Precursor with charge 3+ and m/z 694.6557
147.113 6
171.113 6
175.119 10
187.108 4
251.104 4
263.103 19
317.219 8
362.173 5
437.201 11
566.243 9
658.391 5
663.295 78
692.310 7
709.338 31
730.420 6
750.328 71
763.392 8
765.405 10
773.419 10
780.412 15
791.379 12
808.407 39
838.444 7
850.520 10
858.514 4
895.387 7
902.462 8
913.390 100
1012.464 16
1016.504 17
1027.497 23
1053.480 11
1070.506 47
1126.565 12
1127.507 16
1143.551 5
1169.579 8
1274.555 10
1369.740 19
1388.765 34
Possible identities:
  K(carb)THNQGVFDVYSPEMMR (confidence 0.85)
Modified residues: carbamylation on K1
Monoisotopic mass: 2080.9459 Da
Mass error: -0.3 ppm
Explained intensity: 70%
Backbone bonds with an ion: 9 of 16
Order not fixed by the main ion series: K1-G6, F8-D9
Explained peaks: y1 = 175.119, int. YS = 251.104, int. FD = 263.103, int. VFD = 362.173, y3 = 437.201, y4 = 566.243, y5 = 663.295, b6-NH3 = 692.310, b6 = 709.338, y6 = 750.328, a7 = 780.412, b7-NH3 = 791.379, b7 = 808.407, y7-H2O = 895.387, y7 = 913.390, y8 = 1012.464, b9-NH3 = 1053.480, b9 = 1070.506, b10 = 1169.579, y10 = 1274.555

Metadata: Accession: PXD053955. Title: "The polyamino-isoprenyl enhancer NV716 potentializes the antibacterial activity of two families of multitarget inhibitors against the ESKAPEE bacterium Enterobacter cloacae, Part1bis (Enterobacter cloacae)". The sample was obtained from Enterobacter cloacae. Sample details: strain: ATCC 23355; material: cell lysate; extract: streptavidin enrichment of click-labelled proteins. Proteins were cut into peptides with trypsin. The experiment used Q Exactive Plus as its mass spectrometer. Processing: isotope clusters collapsed and converted to charge 1; other peaks left as measured.